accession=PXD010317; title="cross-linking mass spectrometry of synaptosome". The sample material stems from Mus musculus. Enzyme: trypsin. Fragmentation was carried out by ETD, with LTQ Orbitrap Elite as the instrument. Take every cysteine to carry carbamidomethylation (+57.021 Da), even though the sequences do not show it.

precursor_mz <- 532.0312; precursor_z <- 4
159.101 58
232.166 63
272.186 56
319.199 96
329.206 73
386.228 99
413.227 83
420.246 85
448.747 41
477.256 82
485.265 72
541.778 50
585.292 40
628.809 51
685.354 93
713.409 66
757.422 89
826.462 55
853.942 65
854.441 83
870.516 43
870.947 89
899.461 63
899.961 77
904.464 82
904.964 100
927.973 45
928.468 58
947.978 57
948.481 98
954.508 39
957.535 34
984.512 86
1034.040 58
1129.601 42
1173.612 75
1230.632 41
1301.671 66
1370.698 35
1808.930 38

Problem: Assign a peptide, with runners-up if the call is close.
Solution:
1. TLSTLSHLSSEGAAPDRGGLR (confidence 0.99)

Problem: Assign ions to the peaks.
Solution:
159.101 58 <z1>
232.166 63 <c2>
272.186 56 <z2>
319.199 96 <c3>
329.206 73 <z3>
386.228 99 <z4>
413.227 83 <z8^2>
420.246 85 <c4>
448.747 41 <z9^2>
477.256 82 <z10^2>
485.265 72 <n/a>
541.778 50 <z11^2>
585.292 40 <z12^2>
628.809 51 <z13^2>
685.354 93 <z14^2>
713.409 66 <n/a>
757.422 89 <c7>
826.462 55 <n/a>
853.942 65 <z17^2>
854.441 83 <z17^2 iso1>
870.516 43 <n/a>
870.947 89 <c17^2>
899.461 63 <c18^2>
899.961 77 <c18^2 iso1>
904.464 82 <z18^2>
904.964 100 <z18^2 iso1>
927.973 45 <c19^2>
928.468 58 <c19^2 iso1>
947.978 57 <z19^2>
948.481 98 <z19^2 iso1>
954.508 39 <z10+H>
957.535 34 <c9>
984.512 86 <c20^2>
1034.040 58 <n/a>
1129.601 42 <n/a>
1173.612 75 <c11>
1230.632 41 <c12>
1301.671 66 <c13>
1370.698 35 <z14+H>
1808.930 38 <z18+H>

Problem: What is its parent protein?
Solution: ubiquitinyl hydrolase 1 (Usp31, E9Q6Y8), residues 66 to 86.